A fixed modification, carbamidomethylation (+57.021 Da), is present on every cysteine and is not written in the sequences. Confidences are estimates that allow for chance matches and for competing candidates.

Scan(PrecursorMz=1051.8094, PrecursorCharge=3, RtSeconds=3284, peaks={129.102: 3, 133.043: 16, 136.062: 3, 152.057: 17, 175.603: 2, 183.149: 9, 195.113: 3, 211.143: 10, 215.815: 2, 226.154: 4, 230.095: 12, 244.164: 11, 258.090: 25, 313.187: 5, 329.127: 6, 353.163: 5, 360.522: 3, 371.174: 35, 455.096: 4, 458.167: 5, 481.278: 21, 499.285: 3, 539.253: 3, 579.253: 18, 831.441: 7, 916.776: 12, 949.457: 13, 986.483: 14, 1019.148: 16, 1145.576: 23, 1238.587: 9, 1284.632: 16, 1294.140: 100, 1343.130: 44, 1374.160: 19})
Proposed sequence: LPCPAEGEAELELRVS[Phospho]EDEEKLPAS[Phospho]PK
Confidence: 60%
Precursor neutral mass: 3152.406 Da
Labelled peaks:
ion	m/z
y2	244.164
y5	579.253
b2	211.143
b3	371.174
y1-18	129.102
y2-18	226.154
y3-98	313.187
y5-98	481.278
y24-98^2	1343.130
b3-18	353.163
a2	183.149
p-98^3	1019.148
internal CPA	329.127
internal CPAE	458.167
C(cam) immonium	133.043

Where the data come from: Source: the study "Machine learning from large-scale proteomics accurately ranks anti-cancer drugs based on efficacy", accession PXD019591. Sample source (organism): Homo sapiens. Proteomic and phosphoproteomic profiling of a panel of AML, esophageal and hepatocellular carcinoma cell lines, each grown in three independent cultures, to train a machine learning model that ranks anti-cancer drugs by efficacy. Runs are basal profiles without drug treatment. Sample conditions: material: cancer cell line. Enzymatic digestion was performed using trypsin. The spectra were recorded on Q Exactive Plus.